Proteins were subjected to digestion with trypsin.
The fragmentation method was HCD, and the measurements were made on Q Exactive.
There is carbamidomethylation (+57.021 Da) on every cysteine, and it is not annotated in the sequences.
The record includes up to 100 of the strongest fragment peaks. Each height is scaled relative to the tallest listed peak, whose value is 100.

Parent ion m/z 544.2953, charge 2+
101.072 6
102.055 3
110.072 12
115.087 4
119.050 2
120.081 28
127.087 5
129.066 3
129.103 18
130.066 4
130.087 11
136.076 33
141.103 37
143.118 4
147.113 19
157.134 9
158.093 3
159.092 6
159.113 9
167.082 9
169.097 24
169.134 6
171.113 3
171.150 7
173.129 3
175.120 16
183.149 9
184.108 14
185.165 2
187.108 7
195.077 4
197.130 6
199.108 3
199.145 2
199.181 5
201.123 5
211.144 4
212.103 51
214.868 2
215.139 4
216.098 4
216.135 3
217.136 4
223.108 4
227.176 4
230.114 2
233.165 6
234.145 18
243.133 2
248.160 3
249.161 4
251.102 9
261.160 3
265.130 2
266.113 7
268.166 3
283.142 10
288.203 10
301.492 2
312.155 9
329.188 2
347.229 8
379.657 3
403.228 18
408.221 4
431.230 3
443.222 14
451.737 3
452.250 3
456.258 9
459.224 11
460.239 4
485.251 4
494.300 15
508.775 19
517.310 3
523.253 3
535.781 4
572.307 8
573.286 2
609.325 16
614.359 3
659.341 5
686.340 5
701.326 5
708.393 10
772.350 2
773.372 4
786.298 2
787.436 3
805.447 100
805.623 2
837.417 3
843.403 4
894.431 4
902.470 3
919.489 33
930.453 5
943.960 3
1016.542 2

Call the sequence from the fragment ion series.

The precursor ion (m/z 544.2953, charge 2+) has a neutral mass of 1086.576 Da.

y ladder, starting at 19.018 for water plus a proton, read from the C-terminus:
y1 147.113: +128.095 = K
y2 234.145: +87.032 = S
y3 347.229: +113.084 = L/I
y4 494.300: +147.071 = F
y5 609.325: +115.025 = D
y6 708.393: +99.068 = V
y7 805.447: +97.054 = P
y8 919.489: +114.042 = N
y9 1016.542: +97.053 = P
From the last y ion up to MH+: 71.04 = A

The b series is read from the N-terminus and starts from a proton (1.007):
b2 169.097: +168.090 = a gap, perhaps A + P
b3 283.142: +114.045 = N

Answer: the peptide is APNPVDFLSK, with calculated mass 1086.571 Da. The masses do not tell L from I, so that choice is not read from the ladders.

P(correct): 99%
Ions assigned: 147.113 -> y1 | 234.145 -> y2 | 347.229 -> y3 | 494.300 -> y4 | 609.325 -> y5 | 708.393 -> y6 | 805.447 -> y7 | 403.228 -> y7++ | 919.489 -> y8 | 1016.542 -> y9 | 508.775 -> y9++ | 169.097 -> b2 | 283.142 -> b3 | 129.103 -> y1-H2O | 130.087 -> y1-NH3 | 216.135 -> y2-H2O | 787.436 -> y7-H2O | 902.470 -> y8-NH3 | 451.737 -> y8-NH3++ | 265.130 -> b3-H2O | 266.113 -> b3-NH3 | 837.417 -> b8-NH3 | 141.103 -> a2 | 535.781 -> precursor-NH3++ | 169.134 -> internal-PV-CO | 173.129 -> internal-LS-CO | 184.108 -> internal-PN-CO | 197.130 -> internal-PV | 201.123 -> internal-LS | 212.103 -> internal-PN | 233.165 -> internal-FL-CO | 261.160 -> internal-FL | 312.155 -> internal-PVD | 459.224 -> internal-PVDF | 523.253 -> internal-PNPVD | 572.307 -> internal-PVDFL | 659.341 -> internal-PVDFLS | 120.081 -> F immonium